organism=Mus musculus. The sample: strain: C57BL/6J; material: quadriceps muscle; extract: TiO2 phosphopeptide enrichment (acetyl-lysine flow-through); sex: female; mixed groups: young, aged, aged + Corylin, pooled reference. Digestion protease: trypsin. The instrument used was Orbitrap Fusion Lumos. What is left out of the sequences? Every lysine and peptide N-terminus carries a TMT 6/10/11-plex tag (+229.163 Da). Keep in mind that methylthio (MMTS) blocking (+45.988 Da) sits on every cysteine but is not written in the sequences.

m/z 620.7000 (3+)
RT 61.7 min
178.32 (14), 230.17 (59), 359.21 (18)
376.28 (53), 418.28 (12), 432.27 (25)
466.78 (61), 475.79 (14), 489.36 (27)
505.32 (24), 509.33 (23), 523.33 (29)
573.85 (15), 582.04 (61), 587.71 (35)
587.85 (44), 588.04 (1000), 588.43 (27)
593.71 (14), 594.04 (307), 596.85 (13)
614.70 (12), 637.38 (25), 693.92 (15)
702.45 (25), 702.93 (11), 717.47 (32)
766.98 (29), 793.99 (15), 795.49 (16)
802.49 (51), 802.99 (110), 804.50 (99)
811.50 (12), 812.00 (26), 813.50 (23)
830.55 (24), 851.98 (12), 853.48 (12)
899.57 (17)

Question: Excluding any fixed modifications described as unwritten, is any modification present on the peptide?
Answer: Modified: yes (phosphorylation on S4).

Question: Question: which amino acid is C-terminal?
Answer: Lysine, symbol K.

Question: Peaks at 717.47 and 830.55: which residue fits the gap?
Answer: With a residue mass of 113.08, leucine or isoleucine (L/I) matches the gap of 113.08.

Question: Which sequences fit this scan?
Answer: EFKS(ph)IEVLK
Assignment confidence: 99%

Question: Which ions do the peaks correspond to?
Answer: 376.28 y1; 489.36 y2; 588.43 y3; 717.47 y4; 830.55 y5; 359.21 b1; 432.27 b3^2; 899.57 y6-H3PO4; 702.45 y8-H3PO4^2; 466.78 b4-H3PO4^2; 523.33 b5-H3PO4^2; 587.85 b6-H3PO4^2; 637.38 b7-H3PO4^2; 693.92 b8-H3PO4^2; 588.04 p-H3PO4^3; 614.70 p-H2O^3; 230.17 tag ion

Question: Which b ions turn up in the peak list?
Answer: b1 and b3.

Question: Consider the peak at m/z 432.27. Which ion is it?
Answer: m/z 432.27 is assigned as b3^2, that is, the first 3 residues (EFK), charge 2+.

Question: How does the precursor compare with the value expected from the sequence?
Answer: Computed m/z 620.6999, giving +0.2 ppm error.